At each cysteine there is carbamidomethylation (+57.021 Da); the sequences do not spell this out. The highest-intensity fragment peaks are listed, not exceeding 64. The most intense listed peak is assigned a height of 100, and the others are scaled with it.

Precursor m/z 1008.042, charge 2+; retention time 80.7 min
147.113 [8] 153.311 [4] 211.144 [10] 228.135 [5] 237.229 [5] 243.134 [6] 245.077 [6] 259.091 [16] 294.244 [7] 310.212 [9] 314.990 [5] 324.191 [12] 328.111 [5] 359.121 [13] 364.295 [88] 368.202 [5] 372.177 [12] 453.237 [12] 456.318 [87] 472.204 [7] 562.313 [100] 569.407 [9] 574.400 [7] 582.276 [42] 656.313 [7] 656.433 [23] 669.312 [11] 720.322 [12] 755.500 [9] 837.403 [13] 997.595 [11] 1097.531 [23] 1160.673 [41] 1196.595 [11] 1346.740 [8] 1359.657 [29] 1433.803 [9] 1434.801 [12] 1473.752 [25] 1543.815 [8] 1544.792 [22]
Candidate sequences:
#1 [Gln->pyro-Glu]-QVIEESSVYNQVSLPLVK | 0.99
PTMs: cyclisation to pyroglutamate on the N-terminus; Chemical formula: C91H147N21O30; Explained intensity: 51%; Bond coverage: 11 of 17; Source protein: DNA cross-link repair 1A protein (DCLRE1A, Q6PJP8); Residues: 445-462; Taxon: Homo sapiens
Assignments:
147.113 [8][y1] 153.311 [4][?] 211.144 [10][LP internal] 228.135 [5][QV internal] 237.229 [5][?] 243.134 [6][IE internal] 245.077 [6][?] 259.091 [16][EE internal] 294.244 [7][?] 310.212 [9][PLV internal] 314.990 [5][?] 324.191 [12][b3] 328.111 [5][?] 359.121 [13][?] 364.295 [88][?] 368.202 [5][?] 372.177 [12][IEE internal] 453.237 [12][b4] 456.318 [87][y4] 472.204 [7][?] 562.313 [100][?] 569.407 [9][y5] 574.400 [7][?] 582.276 [42][b5] 656.313 [7][?] 656.433 [23][y6] 669.312 [11][b6] 720.322 [12][?] 755.500 [9][y7] 837.403 [13][b8-18] 997.595 [11][y9] 1097.531 [23][?] 1160.673 [41][y10] 1196.595 [11][?] 1346.740 [8][?] 1359.657 [29][b12] 1433.803 [9][y13] 1434.801 [12][y13 13C] 1473.752 [25][?] 1543.815 [8][?] 1544.792 [22][?]

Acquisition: Sample origin: Homo sapiens. Sample conditions: strain: U2OS; treatment: hydroxyurea; time: 24 h; extract: His10-SUMO-2 conjugate purification (denaturing). Enzyme: trypsin. Fragmentation by HCD.